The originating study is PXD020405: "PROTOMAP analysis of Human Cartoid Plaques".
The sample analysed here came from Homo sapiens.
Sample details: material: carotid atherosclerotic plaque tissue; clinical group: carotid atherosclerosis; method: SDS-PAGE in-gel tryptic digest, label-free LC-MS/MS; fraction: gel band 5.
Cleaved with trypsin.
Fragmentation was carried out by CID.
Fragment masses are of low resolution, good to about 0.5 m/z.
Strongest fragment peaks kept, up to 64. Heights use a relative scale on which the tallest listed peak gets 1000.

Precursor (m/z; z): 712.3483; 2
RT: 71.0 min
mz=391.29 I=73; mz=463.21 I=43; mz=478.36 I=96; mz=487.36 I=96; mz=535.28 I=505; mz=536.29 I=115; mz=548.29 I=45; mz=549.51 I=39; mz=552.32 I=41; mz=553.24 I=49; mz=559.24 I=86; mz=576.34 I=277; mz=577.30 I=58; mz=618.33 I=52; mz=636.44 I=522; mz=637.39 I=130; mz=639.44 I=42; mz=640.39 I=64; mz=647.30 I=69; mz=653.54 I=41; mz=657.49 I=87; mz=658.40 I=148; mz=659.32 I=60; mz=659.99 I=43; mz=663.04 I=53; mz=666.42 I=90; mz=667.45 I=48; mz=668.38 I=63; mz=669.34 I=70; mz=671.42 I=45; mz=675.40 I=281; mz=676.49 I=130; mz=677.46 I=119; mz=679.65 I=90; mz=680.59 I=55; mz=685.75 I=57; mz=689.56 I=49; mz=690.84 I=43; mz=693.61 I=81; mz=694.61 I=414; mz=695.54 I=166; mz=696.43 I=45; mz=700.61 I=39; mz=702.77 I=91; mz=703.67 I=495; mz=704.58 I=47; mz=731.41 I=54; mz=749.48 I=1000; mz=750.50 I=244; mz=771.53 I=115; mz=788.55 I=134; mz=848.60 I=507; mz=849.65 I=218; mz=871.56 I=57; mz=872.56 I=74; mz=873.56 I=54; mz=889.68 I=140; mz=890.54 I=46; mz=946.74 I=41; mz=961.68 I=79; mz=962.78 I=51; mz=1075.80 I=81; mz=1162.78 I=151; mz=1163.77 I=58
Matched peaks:
ion	m/z
y3	391.29
b4	463.21
y4	478.36
y5	535.28
y5 M+1	536.29
a5	548.29
b5-NH3	559.24
b5	576.34
b5 M+1	577.30
y6-H2O	618.33
y6	636.44
y6 M+1	637.39
b6-H2O	657.49
b6-NH3	658.40
b6-NH3 M+1	659.32
b6	675.40
b6 M+1	676.49
p-H2O++	703.67
y7-H2O	731.41
y7	749.48
y7 M+1	750.50
b7-NH3	771.53
b7	788.55
y8	848.60
y8 M+1	849.65
b8-H2O	871.56
b8-NH3	872.56
b8	889.68
b8 M+1	890.54
b9	946.74
y9	961.68
y9 M+1	962.78
y10	1075.80
y11	1162.78
y11 M+1	1163.77
ID: C[+71.0371]SSNLVLTGSSER (0.70); or something unlisted (0.30)
Precursor neutral mass: 1422.682 Da